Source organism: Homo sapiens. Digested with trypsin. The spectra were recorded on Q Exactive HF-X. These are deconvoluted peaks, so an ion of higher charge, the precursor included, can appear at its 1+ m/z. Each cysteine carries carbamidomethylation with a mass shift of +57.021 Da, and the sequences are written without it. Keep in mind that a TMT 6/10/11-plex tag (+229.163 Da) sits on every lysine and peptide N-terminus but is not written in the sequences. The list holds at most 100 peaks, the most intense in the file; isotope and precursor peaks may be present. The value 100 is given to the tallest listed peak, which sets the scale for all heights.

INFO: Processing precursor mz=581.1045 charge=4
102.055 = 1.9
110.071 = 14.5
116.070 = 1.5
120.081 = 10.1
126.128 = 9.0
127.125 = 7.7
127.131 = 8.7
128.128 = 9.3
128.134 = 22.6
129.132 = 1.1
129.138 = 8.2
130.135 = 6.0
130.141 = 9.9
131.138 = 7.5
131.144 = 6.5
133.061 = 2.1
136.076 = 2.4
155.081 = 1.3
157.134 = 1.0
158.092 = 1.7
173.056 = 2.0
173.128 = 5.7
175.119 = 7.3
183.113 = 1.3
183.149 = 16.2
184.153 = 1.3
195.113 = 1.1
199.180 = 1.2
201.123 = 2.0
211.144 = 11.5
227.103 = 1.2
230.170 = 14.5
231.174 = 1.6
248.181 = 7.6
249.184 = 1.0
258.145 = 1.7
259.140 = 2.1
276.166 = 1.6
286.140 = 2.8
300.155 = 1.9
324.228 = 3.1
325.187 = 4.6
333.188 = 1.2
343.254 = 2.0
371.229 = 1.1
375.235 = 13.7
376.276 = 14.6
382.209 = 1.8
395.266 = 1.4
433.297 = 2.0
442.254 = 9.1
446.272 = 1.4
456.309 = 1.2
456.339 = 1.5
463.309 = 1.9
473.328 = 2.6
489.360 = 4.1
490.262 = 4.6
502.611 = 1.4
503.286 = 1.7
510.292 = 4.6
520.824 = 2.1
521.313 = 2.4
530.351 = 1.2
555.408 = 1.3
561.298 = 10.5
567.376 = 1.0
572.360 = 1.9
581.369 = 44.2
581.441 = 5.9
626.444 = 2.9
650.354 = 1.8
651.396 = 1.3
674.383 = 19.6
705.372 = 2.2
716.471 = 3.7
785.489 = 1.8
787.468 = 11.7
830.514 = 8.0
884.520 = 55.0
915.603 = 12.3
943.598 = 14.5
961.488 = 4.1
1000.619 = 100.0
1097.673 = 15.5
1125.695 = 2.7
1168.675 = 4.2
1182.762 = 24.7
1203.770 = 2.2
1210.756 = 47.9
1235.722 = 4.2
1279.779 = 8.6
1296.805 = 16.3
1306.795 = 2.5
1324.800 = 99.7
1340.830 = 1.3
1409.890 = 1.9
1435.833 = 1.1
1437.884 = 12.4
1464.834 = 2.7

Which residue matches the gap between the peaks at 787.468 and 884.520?
The interval measures 97.052 and matches proline (P), residue mass 97.053.

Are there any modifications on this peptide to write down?
No, none.

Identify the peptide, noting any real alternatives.
KEGGLGPLNIPLLADVTR [99%]

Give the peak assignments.
y1 at 175.119; y2 at 276.166; y3 at 375.235; y4 at 490.262; y5 at 561.298; y6 at 674.383; y7 at 787.468; y8 at 884.520; b2 at 716.471; b4 at 830.514; b5 at 943.598; b6 at 1000.619; b7 at 1097.673; b8 at 1210.756; b9 at 1324.800; b10 at 1437.884; y1-NH3 at 158.092; y2-NH3 at 259.140; b9-H2O at 1306.795; a5 at 915.603; a8 at 1182.762; a9 at 1296.805; a10 at 1409.890; int GP at 155.081; int VT-CO at 173.128; int VT-H2O at 183.113; int PL-CO at 183.149; int VT at 201.123; int PL at 211.144; int ADV at 286.140; int LAD at 300.155; int IPL at 324.228; int PLN at 325.187; int GPLN at 382.209; int PLLA at 395.266; int PLLAD at 510.292; imm(E) at 102.055; whole tag at 230.170; reporter ion at 126.128; reporter ion at 127.125; reporter ion at 127.131; reporter ion at 128.128; reporter ion at 128.134; reporter ion at 129.132; reporter ion at 129.138; reporter ion at 130.135; reporter ion at 130.141; reporter ion at 131.138; reporter ion at 131.144; int PL-CO 13C at 184.153; whole tag 13C at 231.174

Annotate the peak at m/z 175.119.
m/z 175.119: y1, the last residue (R), charge 1+.

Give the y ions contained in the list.
y1, y2, y3, y4, y5, y6, y7 and y8.

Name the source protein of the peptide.
Peroxiredoxin-2 (PRDX2, P32119), residues 92 to 109.

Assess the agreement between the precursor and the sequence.
The expected m/z is 581.1044, making the error +0.2 ppm.